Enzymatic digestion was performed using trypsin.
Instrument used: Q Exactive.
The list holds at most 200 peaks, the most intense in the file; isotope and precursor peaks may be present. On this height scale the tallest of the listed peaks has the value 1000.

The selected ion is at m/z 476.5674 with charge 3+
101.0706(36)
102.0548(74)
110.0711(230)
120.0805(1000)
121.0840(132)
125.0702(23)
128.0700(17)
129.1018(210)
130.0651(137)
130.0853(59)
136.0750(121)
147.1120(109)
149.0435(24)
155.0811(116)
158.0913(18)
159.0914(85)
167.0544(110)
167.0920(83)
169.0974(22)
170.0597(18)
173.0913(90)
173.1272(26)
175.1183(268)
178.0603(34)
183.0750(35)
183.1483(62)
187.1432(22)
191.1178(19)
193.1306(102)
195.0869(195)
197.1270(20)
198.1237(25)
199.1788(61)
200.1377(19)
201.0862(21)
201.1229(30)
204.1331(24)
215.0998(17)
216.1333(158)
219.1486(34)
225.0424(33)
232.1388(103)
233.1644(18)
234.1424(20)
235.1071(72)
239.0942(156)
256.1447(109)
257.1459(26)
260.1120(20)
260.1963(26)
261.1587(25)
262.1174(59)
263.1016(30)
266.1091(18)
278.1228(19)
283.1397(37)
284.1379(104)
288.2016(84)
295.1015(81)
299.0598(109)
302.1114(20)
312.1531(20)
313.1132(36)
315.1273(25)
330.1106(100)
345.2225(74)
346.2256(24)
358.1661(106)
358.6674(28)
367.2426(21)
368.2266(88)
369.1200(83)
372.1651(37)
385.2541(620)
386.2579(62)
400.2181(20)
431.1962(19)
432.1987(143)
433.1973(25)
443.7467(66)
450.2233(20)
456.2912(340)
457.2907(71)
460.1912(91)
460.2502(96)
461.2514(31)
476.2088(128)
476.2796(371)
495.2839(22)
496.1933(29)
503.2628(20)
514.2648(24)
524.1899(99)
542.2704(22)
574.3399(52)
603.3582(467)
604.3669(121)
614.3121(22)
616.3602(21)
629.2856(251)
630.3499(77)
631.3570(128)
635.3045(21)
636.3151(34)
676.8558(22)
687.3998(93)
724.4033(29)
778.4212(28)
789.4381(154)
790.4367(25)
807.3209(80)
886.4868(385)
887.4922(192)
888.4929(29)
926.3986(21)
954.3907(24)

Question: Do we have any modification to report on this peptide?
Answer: Yes. On the peptide: oxidation on M3.

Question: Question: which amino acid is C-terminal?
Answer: Arginine, i.e. R.

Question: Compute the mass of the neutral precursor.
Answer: Using (m/z − 1.00728) × 3, the mass is 1426.680 Da.

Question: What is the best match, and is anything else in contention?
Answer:
1) EAM(+15.99)GHPWFAPIR (confident)

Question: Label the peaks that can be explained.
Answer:
| m/z | ion |
|---|---|
| 102.0548 | a1 |
| 110.0711 | immonium H |
| 120.0805 | immonium F |
| 121.0840 | immonium F iso1 |
| 158.0913 | y1-NH3 |
| 159.0914 | immonium W |
| 167.0920 | internal GH-CO |
| 169.0974 | internal AP |
| 173.0913 | a2 |
| 175.1183 | y1 |
| 183.0750 | b2-H2O |
| 193.1306 | y3²⁺ |
| 195.0869 | internal GH |
| 201.0862 | b2 |
| 256.1447 | internal PW-CO |
| 257.1459 | internal PW-CO iso1 |
| 284.1379 | internal PW |
| 288.2016 | y2 |
| 330.1106 | b3-H2O |
| 367.2426 | y3-H2O |
| 368.2266 | y3-NH3 |
| 385.2541 | y3 |
| 386.2579 | y3 iso1 |
| 443.7467 | y7²⁺ |
| 456.2912 | y4 |
| 457.2907 | y4 iso1 |
| 524.1899 | b5-H2O |
| 603.3582 | y5 |
| 604.3669 | y5 iso1 |
| 789.4381 | y6 |
| 790.4367 | y6 iso1 |
| 807.3209 | b7-H2O |
| 886.4868 | y7 |
| 887.4922 | y7 iso1 |
| 888.4929 | y7 iso2 |
| 954.3907 | b8-H2O |

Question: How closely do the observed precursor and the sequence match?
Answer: Taking 476.5678 as the calculated m/z, the error equals -0.9 ppm.

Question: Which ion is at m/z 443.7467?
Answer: m/z 443.7467 is labelled y7²⁺, which refers to the last 7 residues (PWFAPIR), charge 2+.

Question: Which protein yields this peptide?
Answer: Casein kinase II subunit alpha (CKA1, P15790), residues 356 to 367.